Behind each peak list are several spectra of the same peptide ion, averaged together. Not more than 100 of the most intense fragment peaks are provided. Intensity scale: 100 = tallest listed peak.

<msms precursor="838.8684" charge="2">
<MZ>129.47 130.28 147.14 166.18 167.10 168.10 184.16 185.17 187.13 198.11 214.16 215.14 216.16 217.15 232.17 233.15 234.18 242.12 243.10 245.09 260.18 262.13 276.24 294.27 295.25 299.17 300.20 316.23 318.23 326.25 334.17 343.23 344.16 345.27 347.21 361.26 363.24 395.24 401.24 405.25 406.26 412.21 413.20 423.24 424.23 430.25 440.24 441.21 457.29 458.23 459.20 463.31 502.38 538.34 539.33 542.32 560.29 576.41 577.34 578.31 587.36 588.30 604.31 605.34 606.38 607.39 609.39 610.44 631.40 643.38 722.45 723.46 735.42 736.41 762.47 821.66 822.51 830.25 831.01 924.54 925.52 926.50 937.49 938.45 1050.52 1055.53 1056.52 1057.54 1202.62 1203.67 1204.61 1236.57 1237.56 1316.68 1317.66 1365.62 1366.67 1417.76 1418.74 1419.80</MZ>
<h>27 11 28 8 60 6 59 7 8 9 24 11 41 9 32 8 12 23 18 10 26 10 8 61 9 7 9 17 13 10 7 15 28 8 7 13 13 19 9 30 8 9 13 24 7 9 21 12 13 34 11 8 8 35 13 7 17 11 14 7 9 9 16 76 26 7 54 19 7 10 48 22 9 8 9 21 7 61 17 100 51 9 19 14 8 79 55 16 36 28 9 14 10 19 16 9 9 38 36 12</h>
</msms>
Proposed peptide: QMTNFMSDIADEFK
Posterior probability: 99%
Could also be: nothing close
Modifications: none | Bonds covered: 11 of 13 | Residues whose order the peaks leave open: Q1-M2, S7-D8
Ions assigned: 147.14 = y1+; 232.17 = a2+; 242.12 = b2-H2O+; 260.18 = b2+; 276.24 = y2-H2O+; 294.27 = y2+; 343.23 = b3-H2O+; 344.16 = b3-NH3+; 361.26 = b3+; 405.25 = y3-H2O+; 423.24 = y3+; 424.23 = y3+ 13C; 457.29 = b4-H2O+; 458.23 = b4-NH3+; 459.20 = b4-NH3+ 13C; 538.34 = y4+; 539.33 = y4+ 13C; 604.31 = b5-H2O+; 605.34 = b5-NH3+; 606.38 = b5-NH3+ 13C; 609.39 = y5+; 610.44 = y5+ 13C; 722.45 = y6+; 723.46 = y6+ 13C; 735.42 = b6-H2O+; 830.25 = parent-H2O++; 924.54 = y8+; 925.52 = y8+ 13C; 937.49 = b8-H2O+; 1050.52 = b9-H2O+; 1055.53 = y9+; 1056.52 = y9+ 13C; 1202.62 = y10+; 1203.67 = y10+ 13C; 1236.57 = b11-H2O+; 1316.68 = y11+; 1317.66 = y11+ 13C; 1365.62 = b12-H2O+; 1366.67 = b12-H2O+ 13C; 1417.76 = y12+; 1418.74 = y12+ 13C

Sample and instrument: Origin (species): Zea mays. Peptides were fragmented with HCD. MS2 resolution: low (0.5 m/z tolerance).